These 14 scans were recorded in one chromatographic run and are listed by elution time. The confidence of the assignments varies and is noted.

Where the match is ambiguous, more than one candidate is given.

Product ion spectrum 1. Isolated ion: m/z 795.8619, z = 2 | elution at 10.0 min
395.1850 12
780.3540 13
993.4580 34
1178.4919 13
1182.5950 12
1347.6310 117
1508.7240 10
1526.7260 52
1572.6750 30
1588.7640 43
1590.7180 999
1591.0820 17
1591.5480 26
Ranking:
1) NEPEKPVADSETKM(ox) (tentative)
Explained peaks:
y3 395.19
y9 993.46
b11-H2O 1178.49
y12 1347.63
precursor 1590.72

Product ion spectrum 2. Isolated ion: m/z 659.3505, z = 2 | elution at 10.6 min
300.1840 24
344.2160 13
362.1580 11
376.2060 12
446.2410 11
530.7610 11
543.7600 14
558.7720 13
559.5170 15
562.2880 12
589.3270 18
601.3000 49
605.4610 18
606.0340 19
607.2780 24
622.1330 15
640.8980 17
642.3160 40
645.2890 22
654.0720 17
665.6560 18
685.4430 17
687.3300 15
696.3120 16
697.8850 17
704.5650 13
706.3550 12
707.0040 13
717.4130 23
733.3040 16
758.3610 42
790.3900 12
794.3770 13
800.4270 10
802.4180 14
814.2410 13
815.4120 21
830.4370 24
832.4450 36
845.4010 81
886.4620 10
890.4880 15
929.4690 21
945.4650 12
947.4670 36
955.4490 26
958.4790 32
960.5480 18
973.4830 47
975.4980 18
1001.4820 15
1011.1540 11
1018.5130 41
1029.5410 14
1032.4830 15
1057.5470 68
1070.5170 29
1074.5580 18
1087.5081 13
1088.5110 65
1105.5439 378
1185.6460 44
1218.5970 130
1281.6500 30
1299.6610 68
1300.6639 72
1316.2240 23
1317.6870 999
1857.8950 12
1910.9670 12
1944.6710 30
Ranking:
1) VLSADDKTNIKN (confident)
Calculated mass: 1316.6936 Da
Precursor error: -5.4 ppm
Intensity explained: 65%
Species: Rattus norvegicus
Explained peaks:
b3 300.18
y5 589.33
b6 601.30
y6 717.41
a8 802.42
y7-NH3 815.41
b8 830.44
y7 832.45
y8-H2O 929.47
y8 947.47
y9-NH3 1001.48
y9 1018.51
a10 1029.54
b10 1057.55
y10-H2O 1087.51
y10-NH3 1088.51
y10 1105.54
b11 1185.65
y11 1218.60
precursor 1317.69

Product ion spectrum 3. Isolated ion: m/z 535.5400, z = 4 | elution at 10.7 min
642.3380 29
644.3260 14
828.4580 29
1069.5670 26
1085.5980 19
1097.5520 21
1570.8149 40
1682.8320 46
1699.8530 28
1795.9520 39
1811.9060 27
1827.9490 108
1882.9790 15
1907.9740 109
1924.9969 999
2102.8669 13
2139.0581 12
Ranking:
1) TIPKEERAEKEARRPSLE (fairly confident)
Calculated mass: 2138.1444 Da
Precursor error: -6.3 ppm
Intensity explained: 89%
Species: Rattus norvegicus
Explained peaks:
y16 3+ 642.34
y7 828.46
y9 1085.60
y13 1570.81
y14-NH3 1682.83
y14 1699.85
y15 1827.95
y16-NH3 1907.97
y16 1925.00

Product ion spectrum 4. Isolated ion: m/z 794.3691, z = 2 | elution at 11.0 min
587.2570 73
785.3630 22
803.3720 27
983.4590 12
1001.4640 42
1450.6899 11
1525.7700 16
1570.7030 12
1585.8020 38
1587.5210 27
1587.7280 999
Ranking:
1) PGEEPRHPTPPESGT (tentative)
Explained peaks:
y6 587.26
y8 785.36
b7 803.37
b9-H2O 983.46
b9 1001.46
b14-H2O 1450.69
precursor 1587.73

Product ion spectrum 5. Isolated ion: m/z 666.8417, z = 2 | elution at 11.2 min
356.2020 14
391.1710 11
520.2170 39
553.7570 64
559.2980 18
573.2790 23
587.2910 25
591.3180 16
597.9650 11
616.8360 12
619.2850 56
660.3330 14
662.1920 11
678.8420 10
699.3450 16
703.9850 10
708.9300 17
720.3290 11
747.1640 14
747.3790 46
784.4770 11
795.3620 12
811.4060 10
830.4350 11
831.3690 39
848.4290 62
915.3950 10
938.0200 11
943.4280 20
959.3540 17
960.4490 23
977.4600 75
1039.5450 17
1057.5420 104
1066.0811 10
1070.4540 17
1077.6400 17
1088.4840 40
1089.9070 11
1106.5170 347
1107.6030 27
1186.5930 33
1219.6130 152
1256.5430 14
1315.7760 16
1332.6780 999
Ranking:
1) IIEETKVEDEK (confident)
Calculated mass: 1331.6820 Da
Precursor error: -9.9 ppm
Intensity explained: 84%
Species: Rattus norvegicus
Explained peaks:
b3 356.20
y3 391.17
y4 520.22
y9 2+ 553.76
y5 619.29
y6 747.38
y7-H2O 830.44
y7-NH3 831.37
y7 848.43
y8-NH3 960.45
y8 977.46
b9-H2O 1039.55
b9 1057.54
y9-H2O 1088.48
y9 1106.52
b10 1186.59
y10 1219.61
precursor 1332.68

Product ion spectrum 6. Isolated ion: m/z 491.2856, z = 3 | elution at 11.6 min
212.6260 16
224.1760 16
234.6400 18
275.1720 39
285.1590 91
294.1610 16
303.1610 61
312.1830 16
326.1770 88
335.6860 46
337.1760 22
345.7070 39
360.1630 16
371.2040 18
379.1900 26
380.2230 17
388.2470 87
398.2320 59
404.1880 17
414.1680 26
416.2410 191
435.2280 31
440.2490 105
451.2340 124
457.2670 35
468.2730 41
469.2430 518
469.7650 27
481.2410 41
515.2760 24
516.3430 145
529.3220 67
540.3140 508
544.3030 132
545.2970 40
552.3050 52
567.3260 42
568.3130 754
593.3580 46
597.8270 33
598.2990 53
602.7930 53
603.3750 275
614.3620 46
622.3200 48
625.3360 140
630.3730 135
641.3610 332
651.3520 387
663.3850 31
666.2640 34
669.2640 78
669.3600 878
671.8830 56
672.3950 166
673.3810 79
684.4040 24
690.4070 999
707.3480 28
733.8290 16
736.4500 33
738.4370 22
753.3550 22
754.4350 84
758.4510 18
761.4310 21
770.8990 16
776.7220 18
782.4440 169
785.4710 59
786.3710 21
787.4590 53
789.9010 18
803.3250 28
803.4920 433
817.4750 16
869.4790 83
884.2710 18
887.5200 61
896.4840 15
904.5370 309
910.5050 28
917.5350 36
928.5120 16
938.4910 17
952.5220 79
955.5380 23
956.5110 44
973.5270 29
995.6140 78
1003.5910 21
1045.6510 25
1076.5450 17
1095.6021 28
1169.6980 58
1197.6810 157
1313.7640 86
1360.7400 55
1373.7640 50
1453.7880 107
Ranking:
1) RQPSVTISSKIQK (confident)
Calculated mass: 1470.8518 Da
Precursor error: -11.4 ppm
Intensity explained: 72%
Species: Rattus norvegicus
Explained peaks:
y2 275.17
b2 285.16
internal SSK 303.16
b6-H2O 2+ 326.18
y6 2+ 345.71
y3 388.25
internal ISSK 416.24
b4-H2O 451.23
internal SKIQ 457.27
b4 469.24
y4 516.34
a5 540.31
b5 568.31
y5 603.38
a6 641.36
b6-H2O 651.35
b12 2+ 663.39
b6 669.36
y6-H2O 672.40
y6-NH3 673.38
y6 690.41
b7 782.44
y7-H2O 785.47
y7 803.49
b8 869.48
y8-NH3 887.52
y8 904.54
a9 928.51
b9-H2O 938.49
b9 956.51
y9 1003.59
y11-H2O 1169.70
b11 1197.68

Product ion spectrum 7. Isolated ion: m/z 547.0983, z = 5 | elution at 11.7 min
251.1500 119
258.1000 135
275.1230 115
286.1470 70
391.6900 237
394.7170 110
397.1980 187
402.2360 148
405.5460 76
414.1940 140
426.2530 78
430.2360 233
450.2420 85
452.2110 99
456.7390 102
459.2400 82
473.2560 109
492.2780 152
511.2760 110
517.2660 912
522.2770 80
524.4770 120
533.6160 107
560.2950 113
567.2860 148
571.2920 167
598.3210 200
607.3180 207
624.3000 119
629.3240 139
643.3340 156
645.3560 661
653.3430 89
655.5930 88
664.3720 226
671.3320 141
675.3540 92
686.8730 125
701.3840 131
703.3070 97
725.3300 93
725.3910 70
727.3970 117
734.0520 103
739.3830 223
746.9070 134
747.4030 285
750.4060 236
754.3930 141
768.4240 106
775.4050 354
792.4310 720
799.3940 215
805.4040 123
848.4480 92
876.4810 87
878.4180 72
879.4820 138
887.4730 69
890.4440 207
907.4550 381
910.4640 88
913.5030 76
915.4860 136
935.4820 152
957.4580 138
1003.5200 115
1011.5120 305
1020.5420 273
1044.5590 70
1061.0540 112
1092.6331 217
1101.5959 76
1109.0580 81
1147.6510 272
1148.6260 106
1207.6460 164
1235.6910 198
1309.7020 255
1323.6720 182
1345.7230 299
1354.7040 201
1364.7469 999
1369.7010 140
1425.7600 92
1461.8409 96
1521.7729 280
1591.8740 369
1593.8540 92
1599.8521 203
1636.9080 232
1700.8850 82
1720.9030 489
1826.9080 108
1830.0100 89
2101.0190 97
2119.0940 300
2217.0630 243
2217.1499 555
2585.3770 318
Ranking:
1) IHHKPGGGQVEVKSEKLDFKDRVQ (confident)
Calculated mass: 2730.4565 Da
Precursor error: -0.5 ppm
Intensity explained: 46%
Explained peaks:
b2 251.15
internal HH 275.12
y3 402.24
internal GQVE 414.19
b9 2+ 456.74
y4 517.27
y23 5+ 524.48
b16 3+ 571.29
y15 3+ 607.32
y5 645.36
b6-NH3 653.34
b13-H2O 2+ 675.35
b7 727.40
y20 3+ 739.38
y12 2+ 746.91
y6-NH3 775.41
y6 792.43
y7-NH3 890.44
y7 907.46
y15 2+ 910.46
y8-NH3 1003.52
b10 1011.51
y8 1020.54
y9 1148.63
y23 2+ 1309.70
y11 1364.75
y13 1591.87
y14 1720.90
y19-H2O 2101.02
y19 2119.09
b23 2585.38

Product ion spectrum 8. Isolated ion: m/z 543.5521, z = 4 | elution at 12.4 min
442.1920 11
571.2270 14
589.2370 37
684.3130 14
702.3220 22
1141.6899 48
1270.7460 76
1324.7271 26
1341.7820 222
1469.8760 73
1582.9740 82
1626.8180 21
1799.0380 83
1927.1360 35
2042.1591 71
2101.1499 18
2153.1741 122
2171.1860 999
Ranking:
1) (ac)-SDKSELKAELERKKQRLA (fairly confident)
Calculated mass: 2170.2070 Da
Precursor error: -12.7 ppm
Intensity explained: 92%
Species: Rattus norvegicus
Explained peaks:
b4-H2O 442.19
b5-H2O 571.23
b5 589.24
b6-H2O 684.31
b6 702.32
y9 1141.69
y10 1270.75
y11-NH3 1324.73
y11 1341.78
y12 1469.88
y13 1582.97
y15 1799.04
y16 1927.14
y17 2042.16
precursor 2171.19

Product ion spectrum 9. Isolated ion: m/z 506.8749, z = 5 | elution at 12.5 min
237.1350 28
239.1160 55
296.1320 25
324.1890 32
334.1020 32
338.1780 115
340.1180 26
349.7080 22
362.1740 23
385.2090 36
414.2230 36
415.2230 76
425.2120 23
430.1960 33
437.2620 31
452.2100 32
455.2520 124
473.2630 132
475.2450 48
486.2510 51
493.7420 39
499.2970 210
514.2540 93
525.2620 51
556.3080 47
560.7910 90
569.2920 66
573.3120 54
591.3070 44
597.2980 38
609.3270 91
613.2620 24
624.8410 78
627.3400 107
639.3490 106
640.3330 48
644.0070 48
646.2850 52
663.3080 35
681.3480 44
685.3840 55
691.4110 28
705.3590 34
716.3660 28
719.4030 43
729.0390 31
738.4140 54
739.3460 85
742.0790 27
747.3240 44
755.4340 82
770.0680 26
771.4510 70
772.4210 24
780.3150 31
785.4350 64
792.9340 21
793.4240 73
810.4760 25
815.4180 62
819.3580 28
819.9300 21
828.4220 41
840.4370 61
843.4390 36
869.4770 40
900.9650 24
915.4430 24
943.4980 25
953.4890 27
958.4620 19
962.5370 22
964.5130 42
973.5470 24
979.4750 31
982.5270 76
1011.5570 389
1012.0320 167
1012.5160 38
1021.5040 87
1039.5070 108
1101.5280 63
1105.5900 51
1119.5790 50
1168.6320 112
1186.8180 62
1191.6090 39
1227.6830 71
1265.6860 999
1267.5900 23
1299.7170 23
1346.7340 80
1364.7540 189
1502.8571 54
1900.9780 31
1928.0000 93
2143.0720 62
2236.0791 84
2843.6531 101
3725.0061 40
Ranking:
1) SKIGSLDNITHVPGGGNKKIETHK (confident)
Calculated mass: 2529.3663 Da
Precursor error: -11.1 ppm
Intensity explained: 50%
Explained peaks:
b5 2+ 237.14
internal TH 239.12
internal THV 338.18
y3 385.21
internal SLDN 430.20
b5-H2O 455.25
b5 473.26
y8 2+ 499.30
y4 514.25
y10 2+ 556.31
y5-H2O 609.33
b12-NH3 2+ 624.84
y5 627.34
y6-NH3 738.41
y6 755.43
y22 3+ 772.42
y15-H2O 2+ 792.93
y15-NH3 2+ 793.42
b8 815.42
b19-H2O 2+ 943.50
y18-NH3 2+ 964.51
b10-H2O 1011.56
b10-NH3 1012.52
y11 1168.63
b12 1265.69
y13-H2O 1346.73
y13 1364.75
y18-NH3 1928.00

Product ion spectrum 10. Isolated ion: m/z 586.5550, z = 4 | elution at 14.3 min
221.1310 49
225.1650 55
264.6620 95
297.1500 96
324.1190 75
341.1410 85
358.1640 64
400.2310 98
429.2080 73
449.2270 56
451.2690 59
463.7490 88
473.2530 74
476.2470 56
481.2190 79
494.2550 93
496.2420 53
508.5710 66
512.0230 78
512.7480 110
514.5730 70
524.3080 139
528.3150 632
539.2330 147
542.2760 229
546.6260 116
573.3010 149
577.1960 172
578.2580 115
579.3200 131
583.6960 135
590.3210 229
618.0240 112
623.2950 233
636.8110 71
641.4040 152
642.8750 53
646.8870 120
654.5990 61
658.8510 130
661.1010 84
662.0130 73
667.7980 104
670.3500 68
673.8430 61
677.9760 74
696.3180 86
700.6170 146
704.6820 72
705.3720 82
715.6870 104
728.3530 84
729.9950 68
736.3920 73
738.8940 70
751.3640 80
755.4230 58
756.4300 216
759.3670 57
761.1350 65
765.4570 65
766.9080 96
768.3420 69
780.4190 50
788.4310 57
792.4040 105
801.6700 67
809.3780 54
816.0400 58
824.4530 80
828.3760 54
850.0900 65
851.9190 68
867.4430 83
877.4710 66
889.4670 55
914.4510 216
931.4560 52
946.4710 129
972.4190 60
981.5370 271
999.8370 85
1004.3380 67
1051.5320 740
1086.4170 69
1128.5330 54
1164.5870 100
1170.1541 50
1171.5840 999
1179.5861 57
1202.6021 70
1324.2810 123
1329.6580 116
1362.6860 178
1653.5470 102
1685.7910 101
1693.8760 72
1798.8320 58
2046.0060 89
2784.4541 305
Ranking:
1) ADKNLVTGDHIPTPQDLPQRK (confident)
Calculated mass: 2342.2343 Da
Precursor error: -18.5 ppm
Intensity explained: 26%
Species: Rattus norvegicus
Explained peaks:
y4 2+ 264.66
b3-H2O 297.15
internal PQD 341.14
internal DKN 358.16
b4 429.21
y4 528.32
b5 542.28
y10 2+ 590.32
y5 641.40
y6 756.43
y14-H2O 2+ 792.40
b16 2+ 851.92
y7-NH3 867.44
b9 914.45
y8 981.54
b11 1164.59
b13 1362.69
b16-NH3 1685.79

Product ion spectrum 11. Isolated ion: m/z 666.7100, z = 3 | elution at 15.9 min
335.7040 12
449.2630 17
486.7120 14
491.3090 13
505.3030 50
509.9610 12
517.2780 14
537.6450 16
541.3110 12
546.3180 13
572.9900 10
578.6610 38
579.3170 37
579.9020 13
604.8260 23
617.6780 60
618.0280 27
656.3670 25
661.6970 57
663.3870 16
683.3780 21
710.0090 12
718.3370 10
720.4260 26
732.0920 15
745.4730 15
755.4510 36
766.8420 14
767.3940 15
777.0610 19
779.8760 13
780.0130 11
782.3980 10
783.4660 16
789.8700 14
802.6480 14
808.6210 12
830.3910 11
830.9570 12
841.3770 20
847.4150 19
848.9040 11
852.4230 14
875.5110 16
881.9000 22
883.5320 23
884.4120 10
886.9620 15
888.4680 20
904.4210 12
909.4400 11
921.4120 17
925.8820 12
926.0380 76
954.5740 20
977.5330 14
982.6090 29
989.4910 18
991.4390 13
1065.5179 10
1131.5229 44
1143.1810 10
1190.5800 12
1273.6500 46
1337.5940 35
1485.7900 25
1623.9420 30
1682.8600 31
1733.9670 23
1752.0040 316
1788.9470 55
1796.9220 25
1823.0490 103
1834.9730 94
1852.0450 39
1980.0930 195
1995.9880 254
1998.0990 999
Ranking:
1) LPQRKSSLVTSKLAGGQVE (fairly confident)
Calculated mass: 1997.1269 Da
Precursor error: -9.4 ppm
Intensity explained: 46%
Species: Rattus norvegicus
Explained peaks:
b9 2+ 505.30
b12 2+ 663.39
b14 2+ 755.45
y9 888.47
b18 2+ 926.04
y10 989.49
y15-H2O 1485.79
b16 1623.94
b17-H2O 1733.97
b17 1752.00
precursor 1998.10

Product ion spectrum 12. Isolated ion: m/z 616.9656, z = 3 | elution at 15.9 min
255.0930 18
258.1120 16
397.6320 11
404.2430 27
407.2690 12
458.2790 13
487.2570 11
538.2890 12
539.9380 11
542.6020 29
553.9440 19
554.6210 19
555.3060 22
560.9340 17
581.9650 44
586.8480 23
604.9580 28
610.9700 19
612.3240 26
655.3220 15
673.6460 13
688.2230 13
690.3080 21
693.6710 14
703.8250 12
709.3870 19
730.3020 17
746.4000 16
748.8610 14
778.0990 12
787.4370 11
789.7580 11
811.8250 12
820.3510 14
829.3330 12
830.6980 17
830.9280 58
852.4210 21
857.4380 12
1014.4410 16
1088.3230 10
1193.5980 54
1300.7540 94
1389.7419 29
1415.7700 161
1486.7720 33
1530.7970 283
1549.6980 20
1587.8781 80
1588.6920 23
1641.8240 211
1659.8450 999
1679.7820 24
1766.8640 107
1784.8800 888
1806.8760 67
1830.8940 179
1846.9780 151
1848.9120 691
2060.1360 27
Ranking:
1) (ac)-M(ox)EDDQELERKISGLK (fairly confident)
Calculated mass: 1847.8935 Da
Precursor error: -10.0 ppm
Intensity explained: 38%
Species: Rattus norvegicus
Explained peaks:
b2-CH4SO 255.09
y4 404.24
y14 3+ 553.94
y10 2+ 586.85
precursor-H2O 3+ 610.97
y11 1300.75
y12 1415.77
y13 1530.80
y14-H2O 1641.82
y14 1659.85

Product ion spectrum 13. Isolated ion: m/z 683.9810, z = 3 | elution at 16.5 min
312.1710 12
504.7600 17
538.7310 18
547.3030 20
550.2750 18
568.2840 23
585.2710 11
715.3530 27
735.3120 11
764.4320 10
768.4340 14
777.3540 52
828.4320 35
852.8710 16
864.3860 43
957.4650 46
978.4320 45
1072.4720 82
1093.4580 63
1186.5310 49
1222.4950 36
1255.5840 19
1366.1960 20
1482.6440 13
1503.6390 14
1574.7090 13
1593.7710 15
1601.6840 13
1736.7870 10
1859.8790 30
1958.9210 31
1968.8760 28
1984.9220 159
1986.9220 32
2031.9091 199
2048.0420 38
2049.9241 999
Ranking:
1) (ac)-M(ox)IKHFLEDNSDDAELSK (confident)
Calculated mass: 2048.9361 Da
Precursor error: -7.3 ppm
Intensity explained: 67%
Species: Rattus norvegicus
Explained peaks:
y5 547.30
b4-H2O 550.28
b4 568.28
b9-NH3 2+ 585.27
b5 715.35
b6-CH4SO 764.43
y7 777.35
b6 828.43
y8 864.39
b7 957.47
y9 978.43
y10 1093.46
b9 1186.53
y11 1222.50
b10-H2O 1255.58
y13 1482.64
b12 1503.64
y14-H2O 1601.68
precursor 2049.92

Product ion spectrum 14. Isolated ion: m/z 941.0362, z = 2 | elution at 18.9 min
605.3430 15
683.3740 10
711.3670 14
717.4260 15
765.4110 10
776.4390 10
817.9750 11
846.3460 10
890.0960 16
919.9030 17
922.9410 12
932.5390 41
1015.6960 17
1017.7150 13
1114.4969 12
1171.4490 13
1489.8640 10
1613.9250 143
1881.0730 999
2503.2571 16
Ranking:
1) APVPASELLASKILSRTQ (tentative)
Explained peaks:
y6 717.43
b8 765.41
y8 932.54
y15 1613.93
precursor 1881.07

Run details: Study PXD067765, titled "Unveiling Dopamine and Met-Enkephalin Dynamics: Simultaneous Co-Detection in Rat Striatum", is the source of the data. Sample from Rattus norvegicus. Released neuropeptides captured on C18 microbeads placed on striatal slices, eluted and analysed by nanoLC-nanoESI-TIMS-MS/MS on a Bruker timsTOF Pro 2. Experimental condition: material: striatal slice releasate; extract: C18 microbead capture. Which protease was used? None; the peptides were measured undigested. The instrument was timsTOF Pro 2.